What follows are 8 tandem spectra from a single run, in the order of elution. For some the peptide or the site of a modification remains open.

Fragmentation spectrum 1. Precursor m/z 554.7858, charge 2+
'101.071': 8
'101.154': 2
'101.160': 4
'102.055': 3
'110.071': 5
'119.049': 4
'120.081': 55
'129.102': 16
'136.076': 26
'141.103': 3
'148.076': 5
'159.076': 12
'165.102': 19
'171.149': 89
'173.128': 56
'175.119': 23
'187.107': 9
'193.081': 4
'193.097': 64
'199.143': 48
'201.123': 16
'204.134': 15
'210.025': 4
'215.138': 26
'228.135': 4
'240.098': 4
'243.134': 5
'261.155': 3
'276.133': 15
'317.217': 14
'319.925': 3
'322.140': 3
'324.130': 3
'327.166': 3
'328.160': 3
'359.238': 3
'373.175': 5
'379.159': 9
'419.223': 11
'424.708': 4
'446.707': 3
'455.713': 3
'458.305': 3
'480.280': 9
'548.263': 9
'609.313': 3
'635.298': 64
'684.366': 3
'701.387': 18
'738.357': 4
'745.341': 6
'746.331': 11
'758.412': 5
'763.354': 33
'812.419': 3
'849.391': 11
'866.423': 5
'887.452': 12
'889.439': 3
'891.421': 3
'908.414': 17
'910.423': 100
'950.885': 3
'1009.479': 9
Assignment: VVFQSETE(+14.02)R - 85%; else anything else - 15%
Formula: C48H77N13O17
Precursor mass error: +0.9 ppm
Source protein: Myosin-2 heavy chain (mhcA, P08799)
Fragment ions:
101.07,imm Q
102.06,imm E
120.08,imm F
171.15,a2
175.12,y1
199.14,b2
276.13,int(FQ)
373.18,y6-H2O 2+
419.22,y3
446.71,y7-H2O 2+
455.71,y7 2+
548.26,y4
635.30,y5
745.34,y6-H2O
746.33,y6-NH3
763.35,y6
910.42,y7
1009.48,y8

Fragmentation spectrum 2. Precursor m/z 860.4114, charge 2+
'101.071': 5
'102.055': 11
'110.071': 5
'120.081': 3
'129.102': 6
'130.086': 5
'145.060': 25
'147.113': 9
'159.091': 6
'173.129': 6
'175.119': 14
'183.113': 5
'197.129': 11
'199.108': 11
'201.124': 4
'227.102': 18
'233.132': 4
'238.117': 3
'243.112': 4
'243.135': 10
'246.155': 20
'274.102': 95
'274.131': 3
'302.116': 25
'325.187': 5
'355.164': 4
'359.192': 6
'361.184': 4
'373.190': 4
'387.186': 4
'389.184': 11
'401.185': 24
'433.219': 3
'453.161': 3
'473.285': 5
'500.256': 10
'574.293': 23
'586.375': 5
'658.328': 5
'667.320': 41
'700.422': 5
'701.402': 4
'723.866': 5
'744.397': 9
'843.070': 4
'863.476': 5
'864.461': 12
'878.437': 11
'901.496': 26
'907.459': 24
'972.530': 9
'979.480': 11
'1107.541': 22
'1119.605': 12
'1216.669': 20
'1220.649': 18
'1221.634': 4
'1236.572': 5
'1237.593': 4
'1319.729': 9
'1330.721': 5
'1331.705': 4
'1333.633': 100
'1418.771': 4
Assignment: SGEIPEQDYN(+0.98)LLNAR - 80%; else SGEIPEQDYNLLN(+0.98)AR - 15%
Positional isomers that this scan does not fully resolve.
Source protein: Talin-A (talA, P0CE95)
Fragment ions under the best match:
101.07,imm Q
102.06,imm E
145.06,b2
175.12,y1
199.11,int(PE-CO)
227.10,int(PE)
243.14,int(EI)
246.16,y2
274.10,b3
359.19,a4
387.19,b4
473.29,y4
586.38,y5
667.32,y11 2+
701.40,y6
723.87,y12 2+
864.46,y7
979.48,y8
1107.54,y9
1236.57,y10
1333.63,y11

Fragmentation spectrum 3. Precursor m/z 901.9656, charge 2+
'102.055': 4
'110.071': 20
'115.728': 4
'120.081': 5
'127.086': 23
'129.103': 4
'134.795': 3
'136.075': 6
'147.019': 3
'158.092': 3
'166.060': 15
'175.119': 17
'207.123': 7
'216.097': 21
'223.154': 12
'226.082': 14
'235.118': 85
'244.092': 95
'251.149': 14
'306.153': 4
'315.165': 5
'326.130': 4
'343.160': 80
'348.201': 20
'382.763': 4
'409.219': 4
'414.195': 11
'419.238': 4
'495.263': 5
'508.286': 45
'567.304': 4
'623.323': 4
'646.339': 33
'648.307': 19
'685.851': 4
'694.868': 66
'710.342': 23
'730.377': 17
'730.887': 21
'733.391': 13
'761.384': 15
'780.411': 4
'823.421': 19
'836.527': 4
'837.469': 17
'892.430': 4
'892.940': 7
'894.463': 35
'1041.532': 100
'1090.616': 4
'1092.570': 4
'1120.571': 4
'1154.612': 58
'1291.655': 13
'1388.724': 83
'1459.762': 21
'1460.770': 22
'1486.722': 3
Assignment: NEVAPHIFAISDVAYR as its M+1 isotope - 99%
Formula: C82H124N22O24
Source protein: Myosin-2 heavy chain (mhcA, P08799)
Fragment ions:
102.06,imm E
110.07,imm H
120.08,imm F
136.08,imm Y
158.09,y1-NH3
175.12,y1
207.12,int(PH-CO)
216.10,a2
223.15,int(HI-CO)
226.08,b2-H2O
235.12,int(PH)
244.09,b2
251.15,int(HI)
306.15,int(APH)
315.17,a3
326.13,b3-NH3
343.16,b3
348.20,int(PHI)
409.22,y3
414.20,b4
419.24,int(APHI)
508.29,y4
646.34,y11 2+
648.31,b6
694.87,y12 2+
710.34,y6
730.38,y13 2+
733.39,a7
761.38,b7
823.42,y7
892.94,precursor-NH3 2+
894.46,y8
1041.53,y9
1092.57,b10
1154.61,y10
1388.72,y12
1459.76,y13
1460.77,y13 isotope

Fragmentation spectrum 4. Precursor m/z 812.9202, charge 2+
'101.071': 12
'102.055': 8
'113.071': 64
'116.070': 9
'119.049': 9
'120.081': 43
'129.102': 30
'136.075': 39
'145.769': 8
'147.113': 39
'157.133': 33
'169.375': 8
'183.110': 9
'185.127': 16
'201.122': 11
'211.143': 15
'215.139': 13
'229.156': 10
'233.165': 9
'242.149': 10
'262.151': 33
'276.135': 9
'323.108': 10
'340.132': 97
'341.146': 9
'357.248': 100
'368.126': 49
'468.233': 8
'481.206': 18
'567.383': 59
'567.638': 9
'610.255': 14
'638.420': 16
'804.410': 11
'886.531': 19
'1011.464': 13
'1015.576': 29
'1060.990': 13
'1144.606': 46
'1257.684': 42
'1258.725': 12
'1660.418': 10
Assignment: (+57.02)-M(+15.99)YLEETFAPLPLK - 65%; else anything else - 35%
Fragment ions:
102.06,imm E
120.08,imm F
129.10,y1-H2O
136.08,imm Y
147.11,y1
211.14,int(PL)
340.13,a2
357.25,y3
368.13,b2
481.21,b3
567.38,y5
610.26,b4
638.42,y6
804.41,precursor-NH3 2+
886.53,y8
1015.58,y9
1144.61,y10
1257.68,y11

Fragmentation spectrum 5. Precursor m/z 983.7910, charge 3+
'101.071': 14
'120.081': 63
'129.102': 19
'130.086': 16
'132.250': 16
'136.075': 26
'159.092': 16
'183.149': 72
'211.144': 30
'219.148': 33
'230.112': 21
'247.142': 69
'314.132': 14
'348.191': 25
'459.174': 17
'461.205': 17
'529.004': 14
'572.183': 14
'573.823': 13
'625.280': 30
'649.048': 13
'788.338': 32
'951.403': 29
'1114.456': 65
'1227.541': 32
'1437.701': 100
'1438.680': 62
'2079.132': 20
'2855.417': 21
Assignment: VFTPTDSGFTDNQTPILYYYGYEEK as its M+1 isotope - 90%
Formula: C137H190N28O45
Source protein: EGF-like domain-containing protein (DDB_G0279485, Q54WR3)
Fragment ions:
101.07,imm Q
120.08,imm F
129.10,y1-H2O
130.09,y1-NH3
136.08,imm Y
183.15,int(PI-CO)
211.14,int(PI)
219.15,a2
230.11,int(QT)
247.14,b2
314.13,int(PTD)
348.19,b3
625.28,y5
788.34,y6
951.40,y7
1114.46,y8
1227.54,y9
1437.70,y11

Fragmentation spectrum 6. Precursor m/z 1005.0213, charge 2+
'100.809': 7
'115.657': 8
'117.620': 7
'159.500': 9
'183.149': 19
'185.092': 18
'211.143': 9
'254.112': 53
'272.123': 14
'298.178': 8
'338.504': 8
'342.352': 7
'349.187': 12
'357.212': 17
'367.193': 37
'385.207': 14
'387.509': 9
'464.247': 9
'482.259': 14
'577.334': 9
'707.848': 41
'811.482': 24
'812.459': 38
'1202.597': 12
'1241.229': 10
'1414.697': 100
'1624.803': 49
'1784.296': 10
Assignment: SPSLPIPDFQDAPQ(+0.98)NLLR - 35%; else SPSLPIPDFQ(+0.98)DAPQNLLR - 25%; else SPSLPIPDFQDAPQN(+0.98)LLR - 25%; else anything else - 15%
Positional isomers that this scan does not fully resolve.
Source protein: Uncharacterized protein (DDB_G0273247, Q557C7)
Fragment ions under the best match:
183.15,int(LP-CO)
185.09,b2
211.14,int(LP)
254.11,b3-H2O
272.12,b3
357.21,a4
367.19,b4-H2O
385.21,b4
464.25,b5-H2O
482.26,b5
577.33,b6-H2O
707.85,y12 2+
812.46,y7
1414.70,y12

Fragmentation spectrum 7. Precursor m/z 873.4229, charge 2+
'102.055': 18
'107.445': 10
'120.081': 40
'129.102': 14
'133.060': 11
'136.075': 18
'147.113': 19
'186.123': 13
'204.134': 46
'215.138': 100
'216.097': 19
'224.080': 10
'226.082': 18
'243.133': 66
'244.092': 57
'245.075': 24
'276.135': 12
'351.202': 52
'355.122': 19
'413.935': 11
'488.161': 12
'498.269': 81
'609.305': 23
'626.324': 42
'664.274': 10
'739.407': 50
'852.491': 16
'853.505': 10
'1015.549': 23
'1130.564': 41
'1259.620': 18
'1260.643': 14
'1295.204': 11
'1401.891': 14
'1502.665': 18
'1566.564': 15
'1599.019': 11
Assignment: IENEEDYLIQFFGK as its M+1 isotope - 95%
Formula: C81H117N17O26
Source protein: Protein-S-isoprenylcysteine O-methyltransferase (icmt-1, Q558K8)
Fragment ions:
102.06,imm E
120.08,imm F
129.10,y1-H2O
136.08,imm Y
147.11,y1
186.12,y2-H2O
204.13,y2
215.14,a2
216.10,int(EN-CO)
226.08,int(EN-H2O)
243.13,b2
244.09,int(EN)
245.08,int(ED)
276.14,int(QF)
351.20,y3
488.16,int(NEED)
498.27,y4
609.31,y5-NH3
626.32,y5
739.41,y6
852.49,y7
1015.55,y8
1130.56,y9
1259.62,y10

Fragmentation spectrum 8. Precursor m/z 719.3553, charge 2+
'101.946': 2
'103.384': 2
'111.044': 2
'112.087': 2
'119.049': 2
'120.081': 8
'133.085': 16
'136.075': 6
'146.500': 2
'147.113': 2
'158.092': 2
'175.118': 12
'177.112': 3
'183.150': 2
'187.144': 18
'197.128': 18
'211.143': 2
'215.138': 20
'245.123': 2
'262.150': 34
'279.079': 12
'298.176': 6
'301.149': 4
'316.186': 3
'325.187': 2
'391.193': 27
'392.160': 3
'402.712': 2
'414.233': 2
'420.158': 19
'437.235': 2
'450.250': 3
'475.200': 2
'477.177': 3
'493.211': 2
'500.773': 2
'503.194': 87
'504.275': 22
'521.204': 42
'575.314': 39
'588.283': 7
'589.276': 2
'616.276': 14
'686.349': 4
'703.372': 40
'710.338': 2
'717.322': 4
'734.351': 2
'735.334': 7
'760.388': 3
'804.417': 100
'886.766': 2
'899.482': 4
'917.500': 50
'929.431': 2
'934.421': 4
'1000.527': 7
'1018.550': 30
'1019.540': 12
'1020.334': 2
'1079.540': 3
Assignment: C(+39.99)YLTLTQALESR - 70%; else anything else - 30%
Fragment ions:
112.09,imm R-NH3
136.08,imm Y
158.09,y1-NH3
175.12,y1
187.14,int(LT-CO)
197.13,int(LT-H2O)
215.14,int(LT)
245.12,y2-NH3
262.15,y2
279.08,a2
298.18,int(TLT-H2O)
301.15,int(TQA)
316.19,int(TLT)
391.19,y3
392.16,a3
402.71,y7 2+
414.23,int(LTQA)
420.16,b3
450.25,y8-H2O 2+
493.21,a4
500.77,y9-H2O 2+
503.19,b4-H2O
504.28,y4
521.20,b4
575.31,y5
616.28,b5-H2O
686.35,y6-NH3
703.37,y6
717.32,b6-H2O
735.33,b6
804.42,y7
899.48,y8-H2O
917.50,y8
934.42,b8
1018.55,y9

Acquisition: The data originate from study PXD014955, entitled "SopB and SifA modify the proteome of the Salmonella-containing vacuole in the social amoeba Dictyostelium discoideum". The study's record names Dictyostelium discoideum and Salmonella enterica subsp. enterica serovar Typhimurium str. 14028S. Sample conditions: fraction: gel slice 2. Cleavage enzyme: trypsin. The peptide ions were fragmented by HCD; the mass spectrometer was Q Exactive.